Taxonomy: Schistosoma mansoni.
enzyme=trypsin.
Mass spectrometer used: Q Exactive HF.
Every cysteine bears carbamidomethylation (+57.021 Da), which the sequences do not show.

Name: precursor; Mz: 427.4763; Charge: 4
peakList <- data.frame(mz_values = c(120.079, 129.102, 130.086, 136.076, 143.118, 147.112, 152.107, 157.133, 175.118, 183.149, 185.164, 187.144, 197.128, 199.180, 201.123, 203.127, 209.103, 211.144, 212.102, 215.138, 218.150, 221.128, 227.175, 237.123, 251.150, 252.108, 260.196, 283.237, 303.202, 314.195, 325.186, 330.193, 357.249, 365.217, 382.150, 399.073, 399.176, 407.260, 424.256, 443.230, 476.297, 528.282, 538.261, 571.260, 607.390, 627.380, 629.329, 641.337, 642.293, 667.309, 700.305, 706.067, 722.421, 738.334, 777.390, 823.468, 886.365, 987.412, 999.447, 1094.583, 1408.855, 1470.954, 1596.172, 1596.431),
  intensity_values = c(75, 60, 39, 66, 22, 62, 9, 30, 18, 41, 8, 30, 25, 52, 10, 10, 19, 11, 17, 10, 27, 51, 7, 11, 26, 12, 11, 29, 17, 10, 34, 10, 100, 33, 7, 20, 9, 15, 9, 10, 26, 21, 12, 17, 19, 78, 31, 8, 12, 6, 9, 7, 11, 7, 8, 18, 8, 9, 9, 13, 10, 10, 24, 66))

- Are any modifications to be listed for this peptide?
  No modification to report.

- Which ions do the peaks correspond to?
  147.11 is y_1 +K | 260.20 is y_2 +I | 357.25 is y_3 +P | 607.39 is y_5 +LH | 722.42 is y_6 +D | 823.47 is y_7 +T | 1094.58 is y_10 +AEA | 215.14 is b_2 +LT | 129.10 is y_1-H2O | 130.09 is y_1-NH3 | 476.30 is y_4-H2O | 197.13 is b_2-H2O | 187.14 is a_2 | 399.18 is int. FNH | 120.08 is F immonium

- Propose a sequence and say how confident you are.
  LTFNHAEATDLHPIK
Certainty: 0.99

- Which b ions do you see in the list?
  b2.

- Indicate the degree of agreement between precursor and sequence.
  That is an error of -1.6 ppm, since the calculated m/z is 427.4770.